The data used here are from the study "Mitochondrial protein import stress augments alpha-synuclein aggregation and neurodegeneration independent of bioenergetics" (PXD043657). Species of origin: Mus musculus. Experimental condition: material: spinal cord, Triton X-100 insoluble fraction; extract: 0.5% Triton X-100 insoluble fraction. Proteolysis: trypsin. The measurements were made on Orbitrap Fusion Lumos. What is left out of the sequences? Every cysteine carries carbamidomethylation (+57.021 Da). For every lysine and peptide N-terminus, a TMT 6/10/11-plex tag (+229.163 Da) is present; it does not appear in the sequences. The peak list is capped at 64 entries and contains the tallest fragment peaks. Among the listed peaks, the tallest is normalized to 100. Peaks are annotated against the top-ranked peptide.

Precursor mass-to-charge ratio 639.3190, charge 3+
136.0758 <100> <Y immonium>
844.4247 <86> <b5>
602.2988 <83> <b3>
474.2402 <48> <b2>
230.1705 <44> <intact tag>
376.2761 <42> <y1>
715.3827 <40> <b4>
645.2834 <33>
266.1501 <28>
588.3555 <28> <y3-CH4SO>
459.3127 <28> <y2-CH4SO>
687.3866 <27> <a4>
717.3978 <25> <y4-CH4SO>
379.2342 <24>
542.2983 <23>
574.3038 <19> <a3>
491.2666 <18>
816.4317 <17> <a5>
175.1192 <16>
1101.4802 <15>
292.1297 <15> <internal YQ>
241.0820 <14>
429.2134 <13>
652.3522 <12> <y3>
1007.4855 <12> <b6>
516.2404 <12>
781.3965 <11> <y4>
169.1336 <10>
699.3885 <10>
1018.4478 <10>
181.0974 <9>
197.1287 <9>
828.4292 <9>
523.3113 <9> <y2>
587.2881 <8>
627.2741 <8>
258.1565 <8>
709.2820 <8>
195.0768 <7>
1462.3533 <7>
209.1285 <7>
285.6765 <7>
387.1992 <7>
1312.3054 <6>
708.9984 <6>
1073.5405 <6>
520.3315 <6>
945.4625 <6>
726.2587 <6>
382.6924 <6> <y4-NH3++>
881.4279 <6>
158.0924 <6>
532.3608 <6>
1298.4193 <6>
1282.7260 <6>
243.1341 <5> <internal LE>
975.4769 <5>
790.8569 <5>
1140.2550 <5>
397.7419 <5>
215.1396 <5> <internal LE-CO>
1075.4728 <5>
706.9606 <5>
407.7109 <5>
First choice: EDQLEYQEEM(+15.99)K
Reliability: 99%
Modified residues: oxidation on M10 | Error: +3.4 ppm | Explained intensity: 61% | Bond coverage: 9 of 10 | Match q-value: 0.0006 | Order taken from the database: E1-D2